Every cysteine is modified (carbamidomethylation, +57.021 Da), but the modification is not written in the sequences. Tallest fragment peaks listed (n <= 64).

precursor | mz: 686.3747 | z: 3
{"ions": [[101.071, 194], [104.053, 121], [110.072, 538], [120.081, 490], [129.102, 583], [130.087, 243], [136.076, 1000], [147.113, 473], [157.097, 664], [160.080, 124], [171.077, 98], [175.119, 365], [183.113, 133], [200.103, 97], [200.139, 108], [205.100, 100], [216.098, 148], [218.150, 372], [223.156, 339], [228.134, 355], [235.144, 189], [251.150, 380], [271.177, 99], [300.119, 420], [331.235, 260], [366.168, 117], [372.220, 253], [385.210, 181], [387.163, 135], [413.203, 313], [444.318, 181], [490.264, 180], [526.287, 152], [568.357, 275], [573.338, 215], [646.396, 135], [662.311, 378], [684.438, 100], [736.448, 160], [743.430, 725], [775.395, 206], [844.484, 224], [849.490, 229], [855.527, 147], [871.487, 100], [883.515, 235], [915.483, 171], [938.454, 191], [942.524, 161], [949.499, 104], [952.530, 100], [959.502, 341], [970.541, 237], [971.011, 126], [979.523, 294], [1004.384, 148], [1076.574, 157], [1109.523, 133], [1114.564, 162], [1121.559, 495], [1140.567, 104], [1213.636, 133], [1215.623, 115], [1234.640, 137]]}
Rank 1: VGAALRPAFSQDTPSDIIAK
Match confidence: confident
Next best: -
Modified residues: none
Theoretical neutral mass: 2056.0953 Da
Mass error: +3.4 ppm
Share of listed intensity explained: 52%
Bond coverage: 14 of 19
Source protein: HEAT repeat-containing protein 5B (HEATR5B, Q9P2D3)
Location: 1346-1365
Protein's organism: Homo sapiens
Peak identities: 101.07 -> Q immonium | 120.08 -> F immonium | 129.10 -> a2 | 130.09 -> y1-NH3 | 147.11 -> y1 | 157.10 -> b2 | 200.10 -> int GAA | 200.14 -> a3 | 216.10 -> int SQ | 218.15 -> y2 | 228.13 -> b3 | 300.12 -> int PSD | 331.24 -> y3 | 372.22 -> y7 2+ | 413.20 -> int PSDI | 444.32 -> y4 | 526.29 -> int PSDII | 568.36 -> b6 | 736.45 -> b8 | 743.43 -> y7 | 844.48 -> y8 | 855.53 -> a9 | 883.52 -> b9 | 952.53 -> b10-H2O | 959.50 -> y9 | 970.54 -> b10 | 971.01 -> y19-NH3 2+ | 979.52 -> y19 2+ | 1213.64 -> b12

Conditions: Sample source (organism): Homo sapiens. The sample: material: kidney tissue; method: LC-MS/MS, Q Exactive HF. MS2 fragmentation method: HCD.